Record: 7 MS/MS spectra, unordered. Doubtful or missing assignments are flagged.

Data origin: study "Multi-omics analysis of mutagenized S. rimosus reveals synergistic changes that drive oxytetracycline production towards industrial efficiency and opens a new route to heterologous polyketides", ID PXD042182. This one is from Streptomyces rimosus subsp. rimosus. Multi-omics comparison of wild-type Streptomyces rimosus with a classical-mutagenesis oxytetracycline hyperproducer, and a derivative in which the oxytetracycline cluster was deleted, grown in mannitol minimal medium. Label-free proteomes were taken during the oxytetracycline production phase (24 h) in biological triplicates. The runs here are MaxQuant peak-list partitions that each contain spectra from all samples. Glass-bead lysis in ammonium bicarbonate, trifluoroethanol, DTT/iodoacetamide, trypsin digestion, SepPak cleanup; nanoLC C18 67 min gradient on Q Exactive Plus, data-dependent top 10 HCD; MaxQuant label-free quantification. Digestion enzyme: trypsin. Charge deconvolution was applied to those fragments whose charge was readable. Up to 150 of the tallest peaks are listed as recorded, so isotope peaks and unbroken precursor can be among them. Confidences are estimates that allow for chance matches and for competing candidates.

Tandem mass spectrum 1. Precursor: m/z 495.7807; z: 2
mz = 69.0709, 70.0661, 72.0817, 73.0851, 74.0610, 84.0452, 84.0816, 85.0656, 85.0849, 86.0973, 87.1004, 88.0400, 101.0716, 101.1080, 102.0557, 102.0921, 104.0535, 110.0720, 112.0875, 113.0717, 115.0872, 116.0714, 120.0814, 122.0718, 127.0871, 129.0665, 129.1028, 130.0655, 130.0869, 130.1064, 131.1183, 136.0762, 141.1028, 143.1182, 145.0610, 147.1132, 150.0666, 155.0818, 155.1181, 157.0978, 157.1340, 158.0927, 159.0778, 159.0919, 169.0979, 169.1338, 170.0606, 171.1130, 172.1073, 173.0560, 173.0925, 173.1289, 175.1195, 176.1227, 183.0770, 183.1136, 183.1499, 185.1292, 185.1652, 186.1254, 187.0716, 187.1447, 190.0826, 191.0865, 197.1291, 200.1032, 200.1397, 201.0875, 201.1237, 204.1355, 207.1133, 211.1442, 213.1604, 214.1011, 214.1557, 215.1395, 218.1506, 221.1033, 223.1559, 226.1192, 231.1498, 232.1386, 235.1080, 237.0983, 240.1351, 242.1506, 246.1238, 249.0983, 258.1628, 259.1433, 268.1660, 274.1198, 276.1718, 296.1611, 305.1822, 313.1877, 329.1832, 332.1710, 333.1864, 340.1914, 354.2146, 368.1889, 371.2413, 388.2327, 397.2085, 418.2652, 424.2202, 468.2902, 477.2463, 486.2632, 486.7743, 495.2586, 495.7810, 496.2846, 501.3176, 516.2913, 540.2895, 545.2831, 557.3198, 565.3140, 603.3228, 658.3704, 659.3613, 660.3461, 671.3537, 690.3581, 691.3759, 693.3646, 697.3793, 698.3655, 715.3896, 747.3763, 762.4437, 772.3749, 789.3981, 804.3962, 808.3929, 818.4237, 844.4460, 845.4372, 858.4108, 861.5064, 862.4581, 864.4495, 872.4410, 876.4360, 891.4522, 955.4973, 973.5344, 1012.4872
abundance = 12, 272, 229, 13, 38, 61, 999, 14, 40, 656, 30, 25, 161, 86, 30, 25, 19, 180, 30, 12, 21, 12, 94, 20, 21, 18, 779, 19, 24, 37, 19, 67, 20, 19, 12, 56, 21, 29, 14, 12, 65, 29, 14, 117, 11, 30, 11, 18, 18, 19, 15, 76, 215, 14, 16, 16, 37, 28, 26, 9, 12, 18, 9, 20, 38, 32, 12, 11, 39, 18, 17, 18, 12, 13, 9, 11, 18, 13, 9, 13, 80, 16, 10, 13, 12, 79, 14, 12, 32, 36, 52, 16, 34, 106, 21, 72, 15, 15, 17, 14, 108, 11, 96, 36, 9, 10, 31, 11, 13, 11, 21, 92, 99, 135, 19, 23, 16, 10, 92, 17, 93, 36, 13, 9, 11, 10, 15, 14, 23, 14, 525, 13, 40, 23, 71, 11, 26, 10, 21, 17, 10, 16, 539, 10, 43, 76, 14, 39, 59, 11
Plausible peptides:
  KFGTWPVR 0.99
Precursor mass error: +2.2 ppm
Share of listed intensity explained: 45%
Backbone bonds with an ion: 6 of 7
Precursor neutral mass: 989.547 Da
Residues whose order the peaks leave open: P6-V7
Fragment matches:
* 175.1195 = y1+ +R
* 371.2413 = y3+ +PV
* 557.3198 = y4+ +W
* 658.3704 = y5+ +T
* 715.3896 = y6+ +G
* 862.4581 = y7+ +F
* 276.1718 = b2+ +KF
* 158.0927 = y1-NH3+
* 354.2146 = y3-NH3+
* 540.2895 = y4-NH3+
* 697.3793 = y6-H2O+
* 698.3655 = y6-NH3+
* 844.4460 = y7-H2O+
* 845.4372 = y7-NH3+
* 258.1628 = b2-H2O+
* 259.1433 = b2-NH3+
* 101.1080 = a1+
* 486.7743 = precursor-H2O++
* 495.7810 = precursor++
* 70.0661 = immonium P
* 72.0817 = immonium V
* 74.0610 = immonium T
* 84.0816 = immonium K-NH3
* 112.0875 = immonium R-NH3
* 120.0814 = immonium F
* 159.0919 = immonium W
* 73.0851 = immonium V isotope
* 85.0849 = immonium K-NH3 isotope
* 176.1227 = y1+ isotope

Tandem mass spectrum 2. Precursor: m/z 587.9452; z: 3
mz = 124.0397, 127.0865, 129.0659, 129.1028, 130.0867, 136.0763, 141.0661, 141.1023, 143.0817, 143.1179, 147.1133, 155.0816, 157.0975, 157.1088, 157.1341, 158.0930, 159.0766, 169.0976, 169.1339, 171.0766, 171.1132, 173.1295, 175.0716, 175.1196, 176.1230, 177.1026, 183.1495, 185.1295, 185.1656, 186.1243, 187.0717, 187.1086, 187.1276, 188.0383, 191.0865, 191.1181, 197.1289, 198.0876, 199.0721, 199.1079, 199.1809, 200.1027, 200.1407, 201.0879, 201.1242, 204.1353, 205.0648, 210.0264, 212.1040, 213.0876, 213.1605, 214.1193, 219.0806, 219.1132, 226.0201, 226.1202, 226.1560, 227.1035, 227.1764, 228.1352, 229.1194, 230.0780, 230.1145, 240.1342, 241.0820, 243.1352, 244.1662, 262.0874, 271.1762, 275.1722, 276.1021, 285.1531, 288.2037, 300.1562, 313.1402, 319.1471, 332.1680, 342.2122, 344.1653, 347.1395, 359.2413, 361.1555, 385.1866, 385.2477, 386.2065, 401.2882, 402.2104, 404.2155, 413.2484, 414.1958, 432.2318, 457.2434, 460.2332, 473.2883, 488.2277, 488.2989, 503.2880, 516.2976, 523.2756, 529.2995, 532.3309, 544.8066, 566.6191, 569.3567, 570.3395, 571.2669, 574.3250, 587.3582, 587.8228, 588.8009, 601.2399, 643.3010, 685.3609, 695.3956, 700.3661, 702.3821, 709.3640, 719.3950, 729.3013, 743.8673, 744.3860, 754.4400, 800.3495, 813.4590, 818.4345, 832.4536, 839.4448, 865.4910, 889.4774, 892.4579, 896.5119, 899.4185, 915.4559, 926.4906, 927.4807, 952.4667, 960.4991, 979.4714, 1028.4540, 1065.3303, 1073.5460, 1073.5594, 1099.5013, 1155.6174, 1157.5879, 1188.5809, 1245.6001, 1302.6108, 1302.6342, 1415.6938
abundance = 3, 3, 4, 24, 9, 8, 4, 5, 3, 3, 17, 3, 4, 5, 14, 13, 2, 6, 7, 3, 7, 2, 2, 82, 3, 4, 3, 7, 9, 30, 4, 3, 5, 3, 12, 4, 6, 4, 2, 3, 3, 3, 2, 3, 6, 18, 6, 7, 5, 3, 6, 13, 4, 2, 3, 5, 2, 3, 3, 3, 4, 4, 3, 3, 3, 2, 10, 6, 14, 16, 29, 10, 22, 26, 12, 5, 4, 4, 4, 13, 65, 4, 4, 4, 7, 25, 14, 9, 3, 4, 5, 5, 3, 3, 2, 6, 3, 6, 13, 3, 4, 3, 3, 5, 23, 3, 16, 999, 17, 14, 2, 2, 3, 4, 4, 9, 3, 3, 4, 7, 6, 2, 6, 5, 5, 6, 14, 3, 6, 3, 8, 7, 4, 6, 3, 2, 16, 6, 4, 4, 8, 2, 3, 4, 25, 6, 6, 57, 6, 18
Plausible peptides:
  AGM(+15.99)AIGGDFSHQAVEAGK 0.99
Precursor mass error: -0.8 ppm
Share of listed intensity explained: 17%
Backbone bonds with an ion: 15 of 17
Precursor neutral mass: 1760.814 Da
Residues whose order the peaks leave open: A1-G2, F9-S10
Fragment matches:
* 147.1133 = y1+ +K
* 204.1353 = y2+ +G
* 275.1722 = y3+ +A
* 404.2155 = y4+ +E
* 503.2880 = y5+ +V
* 574.3250 = y6+ +A
* 702.3821 = y7+ +Q
* 839.4448 = y8+ +H
* 1073.5460 = y10+ +FS
* 1188.5809 = y11+ +D
* 1245.6001 = y12+ +G
* 1302.6108 = y13+ +G
* 1415.6938 = y14+ +I
* 743.8673 = y15++ +A
* 129.0659 = b2+ +AG
* 276.1021 = b3+ +M(+15.99)
* 347.1395 = b4+ +A
* 129.1028 = y1-H2O+
* 130.0867 = y1-NH3+
* 186.1243 = y2-H2O+
* 187.1086 = y2-NH3+
* 386.2065 = y4-H2O+
* 685.3609 = y7-NH3+
* 643.3010 = y13-NH3++
* 212.1040 = b3-CH4SO+
* 319.1471 = a4+
* 566.6191 = precursor-CH4SO+++
* 228.1352 = internal IGG
* 230.0780 = internal GGD
* 300.1562 = internal AVE
* 332.1680 = internal M(+15.99)AI
* 187.1276 = y2-H2O+ isotope

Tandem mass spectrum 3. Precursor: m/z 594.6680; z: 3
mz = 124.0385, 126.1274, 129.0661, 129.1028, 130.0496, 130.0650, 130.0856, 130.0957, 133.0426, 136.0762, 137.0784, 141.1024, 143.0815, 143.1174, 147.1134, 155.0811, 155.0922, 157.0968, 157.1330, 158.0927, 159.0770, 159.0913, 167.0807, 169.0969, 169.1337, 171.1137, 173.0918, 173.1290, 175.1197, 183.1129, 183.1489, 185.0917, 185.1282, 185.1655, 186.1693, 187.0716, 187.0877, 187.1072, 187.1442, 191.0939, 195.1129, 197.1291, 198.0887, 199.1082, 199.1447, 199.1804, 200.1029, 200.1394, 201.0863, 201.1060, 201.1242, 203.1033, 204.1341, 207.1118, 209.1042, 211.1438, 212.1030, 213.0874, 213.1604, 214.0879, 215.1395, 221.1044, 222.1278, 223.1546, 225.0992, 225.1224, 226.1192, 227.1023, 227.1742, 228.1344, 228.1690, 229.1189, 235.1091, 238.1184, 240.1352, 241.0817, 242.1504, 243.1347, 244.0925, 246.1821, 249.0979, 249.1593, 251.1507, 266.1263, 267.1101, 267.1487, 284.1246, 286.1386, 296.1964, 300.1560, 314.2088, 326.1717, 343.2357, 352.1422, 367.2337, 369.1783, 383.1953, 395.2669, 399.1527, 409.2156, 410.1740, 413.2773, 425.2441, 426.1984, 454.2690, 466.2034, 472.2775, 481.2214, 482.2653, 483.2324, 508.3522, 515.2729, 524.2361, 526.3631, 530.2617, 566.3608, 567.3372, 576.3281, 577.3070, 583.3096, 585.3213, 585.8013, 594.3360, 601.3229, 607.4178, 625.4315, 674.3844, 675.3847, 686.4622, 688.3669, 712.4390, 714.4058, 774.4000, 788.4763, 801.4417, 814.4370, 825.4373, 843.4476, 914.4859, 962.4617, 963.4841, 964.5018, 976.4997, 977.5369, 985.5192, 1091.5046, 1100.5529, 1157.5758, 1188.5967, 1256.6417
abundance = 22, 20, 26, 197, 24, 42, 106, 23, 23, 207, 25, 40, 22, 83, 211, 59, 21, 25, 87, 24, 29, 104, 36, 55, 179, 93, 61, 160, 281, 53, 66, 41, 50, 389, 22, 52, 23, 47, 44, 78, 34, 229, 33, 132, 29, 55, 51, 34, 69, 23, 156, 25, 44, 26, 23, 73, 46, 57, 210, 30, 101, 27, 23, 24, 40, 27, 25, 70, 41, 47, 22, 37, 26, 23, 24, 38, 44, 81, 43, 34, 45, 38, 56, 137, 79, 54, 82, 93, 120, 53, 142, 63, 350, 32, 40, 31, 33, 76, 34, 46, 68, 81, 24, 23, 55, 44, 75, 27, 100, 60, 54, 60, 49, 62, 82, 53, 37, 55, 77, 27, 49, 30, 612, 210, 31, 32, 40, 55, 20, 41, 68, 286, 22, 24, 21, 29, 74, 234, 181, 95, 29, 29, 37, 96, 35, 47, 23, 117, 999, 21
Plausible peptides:
  LVTVLVGDAAEIEEPVK 0.99
Precursor mass error: -0.0 ppm
Share of listed intensity explained: 31%
Backbone bonds with an ion: 15 of 16
Precursor neutral mass: 1780.982 Da
Residues whose order the peaks leave open: L1-V2
Fragment matches:
* 147.1134 = y1+ +K
* 246.1821 = y2+ +V
* 343.2357 = y3+ +P
* 472.2775 = y4+ +E
* 601.3229 = y5+ +E
* 714.4058 = y6+ +I
* 843.4476 = y7+ +E
* 914.4859 = y8+ +A
* 985.5192 = y9+ +A
* 1100.5529 = y10+ +D
* 1157.5758 = y11+ +G
* 1256.6417 = y12+ +V
* 213.1604 = b2+ +LV
* 314.2088 = b3+ +T
* 413.2773 = b4+ +V
* 526.3631 = b5+ +L
* 625.4315 = b6+ +V
* 129.1028 = y1-H2O+
* 130.0856 = y1-NH3+
* 454.2690 = y4-H2O+
* 583.3096 = y5-H2O+
* 825.4373 = y7-H2O+
* 296.1964 = b3-H2O+
* 395.2669 = b4-H2O+
* 508.3522 = b5-H2O+
* 607.4178 = b6-H2O+
* 185.1655 = a2+
* 244.0925 = internal GDA
* 326.1717 = internal EPV
* 186.1693 = a2+ isotope

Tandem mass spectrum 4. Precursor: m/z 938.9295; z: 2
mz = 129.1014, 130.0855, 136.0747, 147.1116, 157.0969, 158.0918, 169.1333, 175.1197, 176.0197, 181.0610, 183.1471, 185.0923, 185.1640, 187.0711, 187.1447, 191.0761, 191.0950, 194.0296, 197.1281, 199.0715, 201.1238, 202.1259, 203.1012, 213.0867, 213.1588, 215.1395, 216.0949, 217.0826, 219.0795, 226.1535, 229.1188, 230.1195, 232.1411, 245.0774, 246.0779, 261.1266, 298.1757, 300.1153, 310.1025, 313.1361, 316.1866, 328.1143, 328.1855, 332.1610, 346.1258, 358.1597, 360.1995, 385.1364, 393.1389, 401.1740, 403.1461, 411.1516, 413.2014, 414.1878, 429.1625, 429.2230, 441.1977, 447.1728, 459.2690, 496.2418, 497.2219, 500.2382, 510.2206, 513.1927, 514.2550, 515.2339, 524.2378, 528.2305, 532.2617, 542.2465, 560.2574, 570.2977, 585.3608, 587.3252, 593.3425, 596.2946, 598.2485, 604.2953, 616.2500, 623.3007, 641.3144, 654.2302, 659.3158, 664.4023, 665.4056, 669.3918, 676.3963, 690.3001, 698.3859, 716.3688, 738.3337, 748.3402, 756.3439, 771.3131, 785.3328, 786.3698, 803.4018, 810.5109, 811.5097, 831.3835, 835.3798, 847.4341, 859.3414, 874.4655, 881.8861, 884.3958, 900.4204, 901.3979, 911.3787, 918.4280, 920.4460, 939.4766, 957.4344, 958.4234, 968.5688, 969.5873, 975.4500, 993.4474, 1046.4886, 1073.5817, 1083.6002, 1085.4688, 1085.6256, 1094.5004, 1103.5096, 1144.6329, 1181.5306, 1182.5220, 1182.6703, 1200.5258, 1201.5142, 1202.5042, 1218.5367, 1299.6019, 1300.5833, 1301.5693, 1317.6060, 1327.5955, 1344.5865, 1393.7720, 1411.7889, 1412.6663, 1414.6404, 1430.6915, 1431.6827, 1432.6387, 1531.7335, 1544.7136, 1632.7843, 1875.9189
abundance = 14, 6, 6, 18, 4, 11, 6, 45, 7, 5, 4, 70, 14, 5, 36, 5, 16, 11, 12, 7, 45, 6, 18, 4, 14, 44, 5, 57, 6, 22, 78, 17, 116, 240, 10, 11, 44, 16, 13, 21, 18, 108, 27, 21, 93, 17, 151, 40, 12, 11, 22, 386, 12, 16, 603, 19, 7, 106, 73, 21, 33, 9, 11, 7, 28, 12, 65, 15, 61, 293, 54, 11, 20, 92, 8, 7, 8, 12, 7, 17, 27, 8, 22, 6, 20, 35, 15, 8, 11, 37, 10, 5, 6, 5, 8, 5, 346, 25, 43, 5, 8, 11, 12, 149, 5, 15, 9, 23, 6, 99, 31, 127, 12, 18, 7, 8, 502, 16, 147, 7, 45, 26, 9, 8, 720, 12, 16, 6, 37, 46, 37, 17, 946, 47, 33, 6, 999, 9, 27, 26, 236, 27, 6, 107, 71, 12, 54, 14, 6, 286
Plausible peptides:
  DETTIVDGAGDSEQVQGR 0.99
Precursor mass error: -0.1 ppm
Share of listed intensity explained: 72%
Backbone bonds with an ion: 16 of 17
Precursor neutral mass: 1875.844 Da
Residues whose order the peaks leave open: D1-E2
Fragment matches:
* 175.1197 = y1+ +R
* 232.1411 = y2+ +G
* 360.1995 = y3+ +Q
* 459.2690 = y4+ +V
* 587.3252 = y5+ +Q
* 716.3688 = y6+ +E
* 803.4018 = y7+ +S
* 918.4280 = y8+ +D
* 975.4500 = y9+ +G
* 1046.4886 = y10+ +A
* 1103.5096 = y11+ +G
* 1218.5367 = y12+ +D
* 1317.6060 = y13+ +V
* 1430.6915 = y14+ +I
* 1531.7335 = y15+ +T
* 1632.7843 = y16+ +T
* 245.0774 = b2+ +DE
* 346.1258 = b3+ +T
* 447.1728 = b4+ +T
* 560.2574 = b5+ +I
* 158.0918 = y1-NH3+
* 570.2977 = y5-NH3+
* 786.3698 = y7-NH3+
* 900.4204 = y8-H2O+
* 901.3979 = y8-NH3+
* 957.4344 = y9-H2O+
* 958.4234 = y9-NH3+
* 515.2339 = y10-NH3++
* 1200.5258 = y12-H2O+
* 1201.5142 = y12-NH3+
* 1299.6019 = y13-H2O+
* 1300.5833 = y13-NH3+
* 1412.6663 = y14-H2O+
* 328.1143 = b3-H2O+
* 429.1625 = b4-H2O+
* 542.2465 = b5-H2O+
* 641.3144 = b6-H2O+
* 756.3439 = b7-H2O+
* 884.3958 = b9-H2O+
* 217.0826 = a2+
* 532.2617 = a5+
* 185.0923 = internal TT-H2O
* 185.1640 = internal IV-CO
* 187.1447 = internal TI-CO
* 197.1281 = internal TI-H2O
* 203.1012 = internal TT
* 213.1588 = internal IV
* 215.1395 = internal TI
* 298.1757 = internal TTI-H2O
* 316.1866 = internal TTI
* 328.1855 = internal IVD
* 246.0779 = b2+ isotope
* 1431.6827 = y14+ isotope

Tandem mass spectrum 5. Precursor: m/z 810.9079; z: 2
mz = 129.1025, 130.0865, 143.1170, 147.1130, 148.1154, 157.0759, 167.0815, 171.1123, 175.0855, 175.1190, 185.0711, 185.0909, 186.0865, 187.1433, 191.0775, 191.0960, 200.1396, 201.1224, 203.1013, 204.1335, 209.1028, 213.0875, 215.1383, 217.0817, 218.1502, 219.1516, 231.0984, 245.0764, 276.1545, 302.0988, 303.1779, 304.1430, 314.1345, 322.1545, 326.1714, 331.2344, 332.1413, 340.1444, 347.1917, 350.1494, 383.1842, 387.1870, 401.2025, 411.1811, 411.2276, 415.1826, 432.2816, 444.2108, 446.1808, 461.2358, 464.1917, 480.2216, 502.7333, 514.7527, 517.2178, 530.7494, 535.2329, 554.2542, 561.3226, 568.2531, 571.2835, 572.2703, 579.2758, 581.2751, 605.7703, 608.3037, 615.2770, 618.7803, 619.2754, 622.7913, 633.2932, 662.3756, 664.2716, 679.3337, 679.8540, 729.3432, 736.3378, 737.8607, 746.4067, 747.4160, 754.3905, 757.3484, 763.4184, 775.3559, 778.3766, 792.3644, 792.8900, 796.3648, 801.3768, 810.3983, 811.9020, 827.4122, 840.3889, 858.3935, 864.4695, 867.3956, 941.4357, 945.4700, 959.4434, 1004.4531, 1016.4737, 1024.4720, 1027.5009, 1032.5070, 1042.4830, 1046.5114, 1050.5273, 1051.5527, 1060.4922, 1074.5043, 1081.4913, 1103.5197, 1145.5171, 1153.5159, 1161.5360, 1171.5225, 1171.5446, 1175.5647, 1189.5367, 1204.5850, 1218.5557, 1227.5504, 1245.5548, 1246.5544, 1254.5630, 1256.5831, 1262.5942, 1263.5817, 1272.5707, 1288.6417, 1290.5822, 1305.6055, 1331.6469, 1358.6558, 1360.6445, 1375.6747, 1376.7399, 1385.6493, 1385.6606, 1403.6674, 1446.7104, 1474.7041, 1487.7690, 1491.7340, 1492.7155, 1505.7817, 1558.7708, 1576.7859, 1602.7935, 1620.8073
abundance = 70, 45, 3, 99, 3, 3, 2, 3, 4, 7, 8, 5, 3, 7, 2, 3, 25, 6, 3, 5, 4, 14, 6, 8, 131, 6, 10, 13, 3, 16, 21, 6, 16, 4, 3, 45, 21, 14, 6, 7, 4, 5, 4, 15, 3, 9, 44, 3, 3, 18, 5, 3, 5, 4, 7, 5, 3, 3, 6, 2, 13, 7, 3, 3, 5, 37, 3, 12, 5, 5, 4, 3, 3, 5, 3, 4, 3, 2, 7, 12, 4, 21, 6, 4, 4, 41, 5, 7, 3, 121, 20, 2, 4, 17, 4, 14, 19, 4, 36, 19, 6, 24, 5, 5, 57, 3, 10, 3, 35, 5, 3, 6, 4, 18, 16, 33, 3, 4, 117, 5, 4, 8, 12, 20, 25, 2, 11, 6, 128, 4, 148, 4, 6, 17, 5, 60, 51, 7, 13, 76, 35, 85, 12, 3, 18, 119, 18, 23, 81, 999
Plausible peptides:
  DEGIRGETTTETLAK 0.99
Precursor mass error: +0.6 ppm
Share of listed intensity explained: 74%
Backbone bonds with an ion: 13 of 14
Precursor neutral mass: 1619.801 Da
Residues whose order the peaks leave open: G6-E7
Fragment matches:
* 147.1130 = y1+ +K
* 218.1502 = y2+ +A
* 331.2344 = y3+ +L
* 432.2816 = y4+ +T
* 561.3226 = y5+ +E
* 662.3756 = y6+ +T
* 763.4184 = y7+ +T
* 864.4695 = y8+ +T
* 1050.5273 = y10+ +GE
* 1376.7399 = y13+ +GIR
* 1505.7817 = y14+ +E
* 245.0764 = b2+ +DE
* 302.0988 = b3+ +G
* 415.1826 = b4+ +I
* 571.2835 = b5+ +R
* 757.3484 = b7+ +GE
* 858.3935 = b8+ +T
* 959.4434 = b9+ +T
* 480.2216 = b9++
* 1060.4922 = b10+ +T
* 530.7494 = b10++
* 1189.5367 = b11+ +E
* 1290.5822 = b12+ +T
* 1403.6674 = b13+ +L
* 1474.7041 = b14+ +A
* 737.8607 = b14++
* 129.1025 = y1-H2O+
* 130.0865 = y1-NH3+
* 200.1396 = y2-H2O+
* 201.1224 = y2-NH3+
* 1487.7690 = y14-H2O+
* 554.2542 = b5-NH3+
* 840.3889 = b8-H2O+
* 941.4357 = b9-H2O+
* 1042.4830 = b10-H2O+
* 1171.5225 = b11-H2O+
* 1272.5707 = b12-H2O+
* 1385.6606 = b13-H2O+
* 729.3432 = b14-NH3++
* 217.0817 = a2+
* 387.1870 = a4+
* 1161.5360 = a11+
* 1262.5942 = a12+
* 1375.6747 = a13+
* 1446.7104 = a14+
* 1620.8073 = precursor+
* 143.1170 = internal GI-CO
* 171.1123 = internal GI
* 185.0909 = internal TT-H2O
* 187.1433 = internal TL-CO
* 203.1013 = internal TT
* 213.0875 = internal ET-H2O
* 215.1383 = internal TL
* 231.0984 = internal ET
* 148.1154 = y1+ isotope
* 219.1516 = y2+ isotope

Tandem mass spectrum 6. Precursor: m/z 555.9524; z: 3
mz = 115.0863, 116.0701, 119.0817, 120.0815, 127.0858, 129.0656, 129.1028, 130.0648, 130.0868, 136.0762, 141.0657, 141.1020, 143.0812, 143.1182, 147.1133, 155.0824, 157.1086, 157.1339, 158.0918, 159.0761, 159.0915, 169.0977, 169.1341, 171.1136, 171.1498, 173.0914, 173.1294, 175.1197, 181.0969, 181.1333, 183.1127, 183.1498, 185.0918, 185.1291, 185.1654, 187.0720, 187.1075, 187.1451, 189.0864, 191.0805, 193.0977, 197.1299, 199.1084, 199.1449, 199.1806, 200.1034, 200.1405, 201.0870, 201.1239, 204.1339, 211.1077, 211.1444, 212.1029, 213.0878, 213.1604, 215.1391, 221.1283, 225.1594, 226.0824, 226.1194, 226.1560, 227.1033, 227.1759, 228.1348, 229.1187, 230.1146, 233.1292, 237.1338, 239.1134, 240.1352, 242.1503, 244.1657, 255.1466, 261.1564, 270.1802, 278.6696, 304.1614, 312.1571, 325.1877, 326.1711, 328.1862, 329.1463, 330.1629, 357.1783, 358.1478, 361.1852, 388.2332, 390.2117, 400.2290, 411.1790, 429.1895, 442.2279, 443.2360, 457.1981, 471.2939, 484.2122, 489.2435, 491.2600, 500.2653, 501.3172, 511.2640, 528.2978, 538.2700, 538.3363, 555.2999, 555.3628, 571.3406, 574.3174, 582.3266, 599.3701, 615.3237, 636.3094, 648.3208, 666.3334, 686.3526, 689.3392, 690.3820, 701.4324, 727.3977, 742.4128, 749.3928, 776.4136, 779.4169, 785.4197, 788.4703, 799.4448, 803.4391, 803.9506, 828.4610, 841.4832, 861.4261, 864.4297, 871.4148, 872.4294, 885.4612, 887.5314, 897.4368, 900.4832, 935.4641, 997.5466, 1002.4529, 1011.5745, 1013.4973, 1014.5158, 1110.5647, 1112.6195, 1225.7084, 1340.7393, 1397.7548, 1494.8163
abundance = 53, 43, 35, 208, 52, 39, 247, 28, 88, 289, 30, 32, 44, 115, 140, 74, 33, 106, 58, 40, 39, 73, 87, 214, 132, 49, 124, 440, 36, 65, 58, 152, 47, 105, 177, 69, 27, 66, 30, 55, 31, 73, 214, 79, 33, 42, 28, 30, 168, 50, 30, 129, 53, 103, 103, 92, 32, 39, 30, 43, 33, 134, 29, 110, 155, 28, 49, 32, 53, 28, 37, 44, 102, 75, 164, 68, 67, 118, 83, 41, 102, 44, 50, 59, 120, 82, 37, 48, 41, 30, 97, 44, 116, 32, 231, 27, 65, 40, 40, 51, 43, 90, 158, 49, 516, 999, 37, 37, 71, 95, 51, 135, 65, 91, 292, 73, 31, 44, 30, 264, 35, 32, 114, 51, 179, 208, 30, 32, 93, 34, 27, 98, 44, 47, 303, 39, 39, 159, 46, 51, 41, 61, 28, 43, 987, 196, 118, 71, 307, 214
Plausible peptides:
  VVTTGTTAADLFQGER 0.90
Precursor mass error: -1.0 ppm
Share of listed intensity explained: 11%
Backbone bonds with an ion: 9 of 15
Precursor neutral mass: 1664.835 Da
Residues whose order the peaks leave open: T3-A8
Fragment matches:
* 175.1197 = y1+ +R
* 304.1614 = y2+ +E
* 361.1852 = y3+ +G
* 181.0969 = y3++
* 489.2435 = y4+ +Q
* 636.3094 = y5+ +F
* 749.3928 = y6+ +L
* 864.4297 = y7+ +D
* 935.4641 = y8+ +A
* 199.1449 = b2+ +VV
* 157.1086 = y1-H2O+
* 158.0918 = y1-NH3+
* 181.1333 = b2-H2O+
* 171.1498 = a2+
* 120.0815 = immonium F

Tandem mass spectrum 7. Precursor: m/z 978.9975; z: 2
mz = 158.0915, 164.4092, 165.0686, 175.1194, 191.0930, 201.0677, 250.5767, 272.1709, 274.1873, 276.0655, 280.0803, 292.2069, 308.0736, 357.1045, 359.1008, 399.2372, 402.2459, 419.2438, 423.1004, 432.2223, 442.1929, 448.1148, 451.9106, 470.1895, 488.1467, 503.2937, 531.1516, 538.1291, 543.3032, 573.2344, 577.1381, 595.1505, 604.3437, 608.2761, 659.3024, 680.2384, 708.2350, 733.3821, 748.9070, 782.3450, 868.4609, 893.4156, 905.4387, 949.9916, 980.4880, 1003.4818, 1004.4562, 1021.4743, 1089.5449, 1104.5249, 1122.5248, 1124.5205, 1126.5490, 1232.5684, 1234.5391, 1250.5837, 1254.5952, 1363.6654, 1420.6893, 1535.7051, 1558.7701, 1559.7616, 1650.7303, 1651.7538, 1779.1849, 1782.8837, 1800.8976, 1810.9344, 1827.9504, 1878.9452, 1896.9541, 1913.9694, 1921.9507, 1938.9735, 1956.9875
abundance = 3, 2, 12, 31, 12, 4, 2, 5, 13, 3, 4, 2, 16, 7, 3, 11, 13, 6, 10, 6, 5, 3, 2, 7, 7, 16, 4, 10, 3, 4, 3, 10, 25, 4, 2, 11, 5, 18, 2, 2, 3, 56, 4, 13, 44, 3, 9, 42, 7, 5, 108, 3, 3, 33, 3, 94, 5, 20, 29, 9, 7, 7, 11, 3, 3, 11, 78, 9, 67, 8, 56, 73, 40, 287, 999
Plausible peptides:
  EIRPTAAEQEEAGRFPR 0.60
Precursor neutral mass: 1955.980 Da
Fragment matches:
* 175.1194 = y1+ +R
* 272.1709 = y2+ +P
* 419.2438 = y3+ +F
* 1089.5449 = y9+
* 1558.7701 = y14+
* 1827.9504 = y16+ +IR
* 399.2372 = b3+ +EIR
* 868.4609 = b8+
* 1254.5952 = b11+ +QEE
* 1782.8837 = b16+
* 158.0915 = y1-NH3+
* 1810.9344 = y16-NH3+
* 1956.9875 = precursor+
* 1559.7616 = y14+ isotope